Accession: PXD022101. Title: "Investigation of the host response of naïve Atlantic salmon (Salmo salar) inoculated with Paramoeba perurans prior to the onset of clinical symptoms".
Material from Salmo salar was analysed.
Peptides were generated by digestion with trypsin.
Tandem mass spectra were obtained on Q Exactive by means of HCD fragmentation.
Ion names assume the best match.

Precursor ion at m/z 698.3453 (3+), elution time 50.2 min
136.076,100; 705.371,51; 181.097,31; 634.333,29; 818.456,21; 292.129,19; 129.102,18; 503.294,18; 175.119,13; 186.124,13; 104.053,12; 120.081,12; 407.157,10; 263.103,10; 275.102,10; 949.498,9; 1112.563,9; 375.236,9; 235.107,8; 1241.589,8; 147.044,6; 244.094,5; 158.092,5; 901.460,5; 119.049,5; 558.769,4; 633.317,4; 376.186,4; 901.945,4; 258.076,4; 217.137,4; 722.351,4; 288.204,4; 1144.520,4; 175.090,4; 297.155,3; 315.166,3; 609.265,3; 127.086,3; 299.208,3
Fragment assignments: 175.12: y1 | 288.20: y2 | 375.24: y3 | 503.29: y4 | 634.33: y5 | 705.37: y6 | 818.46: y7 | 949.50: y8 | 1112.56: y9 | 1241.59: y10 | 901.46: y15^2 | 292.13: b2 | 407.16: b3 | 1144.52: b9 | 158.09: y1-17 | 275.10: b2-17 | 186.12: internal GK | 235.11: internal DF-28 | 244.09: internal QD | 263.10: internal DF | 297.16: internal GKE-18 | 299.21: internal LGK | 315.17: internal GKE | 376.19: internal DFL | 104.05: Imm-M | 120.08: Imm-F | 136.08: Imm-Y
Proposed sequence: YQDFLGKEYMIAMQSLR (prob. 99%)
Mods: none
Calculated monoisotopic mass: 2092.0122 Da
Precursor error: +0.9 ppm
Explained intensity: 81%
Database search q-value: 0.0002
Stretches of unproven order: Y1-Q2, F4-K7